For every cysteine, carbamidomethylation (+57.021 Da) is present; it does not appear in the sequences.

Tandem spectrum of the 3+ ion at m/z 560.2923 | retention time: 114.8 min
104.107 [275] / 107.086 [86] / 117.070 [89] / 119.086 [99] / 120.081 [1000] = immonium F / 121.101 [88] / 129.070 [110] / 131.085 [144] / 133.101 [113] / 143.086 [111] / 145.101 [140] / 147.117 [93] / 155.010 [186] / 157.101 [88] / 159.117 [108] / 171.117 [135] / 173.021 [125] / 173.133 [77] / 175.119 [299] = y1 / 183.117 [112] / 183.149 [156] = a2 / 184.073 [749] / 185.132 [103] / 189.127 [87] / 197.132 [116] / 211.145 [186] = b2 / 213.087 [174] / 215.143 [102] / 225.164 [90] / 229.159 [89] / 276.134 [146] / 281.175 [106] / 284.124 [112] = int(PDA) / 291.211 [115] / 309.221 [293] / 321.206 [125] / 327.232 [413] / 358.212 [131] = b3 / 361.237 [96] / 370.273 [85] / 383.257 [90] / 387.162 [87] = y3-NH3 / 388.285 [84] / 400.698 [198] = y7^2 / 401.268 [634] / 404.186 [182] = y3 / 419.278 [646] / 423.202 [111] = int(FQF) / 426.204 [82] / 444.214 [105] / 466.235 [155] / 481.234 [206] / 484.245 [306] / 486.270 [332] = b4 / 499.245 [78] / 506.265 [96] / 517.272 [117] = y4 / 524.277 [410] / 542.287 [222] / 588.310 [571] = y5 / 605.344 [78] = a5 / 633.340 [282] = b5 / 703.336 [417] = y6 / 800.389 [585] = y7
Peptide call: PLFQFFVPDALNDR
Match confidence: 99%
Matched intensity: 37%
From protein: Stalled ribosome sensor GCN1 (GCN1, Q92616)
Location: 1255-1268
Measured neutral mass: 1677.855 Da

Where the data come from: The specimen is from Homo sapiens. The study maps site-specific nuclear protein phosphorylation in resting T lymphocytes and in T lymphocytes stimulated with IL-2 for five minutes. SILAC labelling mixes both states in every run, and phosphopeptides were enriched with TiO2. The experiment was done in three biological replicates, each fractionated into several runs. Digestion protease: trypsin. Fragmentation used: HCD.